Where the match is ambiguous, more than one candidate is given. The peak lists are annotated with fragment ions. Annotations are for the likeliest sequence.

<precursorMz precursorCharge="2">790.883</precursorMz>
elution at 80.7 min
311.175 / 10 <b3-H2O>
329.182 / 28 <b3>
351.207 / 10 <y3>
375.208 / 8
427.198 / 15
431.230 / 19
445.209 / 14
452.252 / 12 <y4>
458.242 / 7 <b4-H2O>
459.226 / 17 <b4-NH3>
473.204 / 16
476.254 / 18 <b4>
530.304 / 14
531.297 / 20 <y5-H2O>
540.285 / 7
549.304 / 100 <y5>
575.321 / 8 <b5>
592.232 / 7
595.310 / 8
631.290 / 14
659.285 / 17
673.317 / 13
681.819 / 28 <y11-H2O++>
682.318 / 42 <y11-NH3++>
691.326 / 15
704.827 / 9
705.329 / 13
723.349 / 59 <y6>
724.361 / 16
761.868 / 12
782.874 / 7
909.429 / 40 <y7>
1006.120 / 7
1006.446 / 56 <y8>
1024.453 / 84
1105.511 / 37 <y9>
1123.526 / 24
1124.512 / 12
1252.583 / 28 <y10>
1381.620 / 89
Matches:
#1 SIQFVD(-18.01)WC(+71.04)PTGFK (prob. 90%)
Mods: dehydration on D6 and propionamide on C8
Calculated monoisotopic mass: 1579.7493 Da
Matched intensity: 54%
Order not fixed by the main ion series: S1-Q3, G11-K13

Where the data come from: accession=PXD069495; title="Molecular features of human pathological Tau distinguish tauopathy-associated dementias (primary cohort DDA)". The sample comes from Homo sapiens. Sample details: material: cerebral cortex; clinical group: chronic traumatic encephalopathy; extract: sarkosyl-insoluble fraction. The proteins had been digested by trypsin. Instrument of acquisition: timsTOF Pro.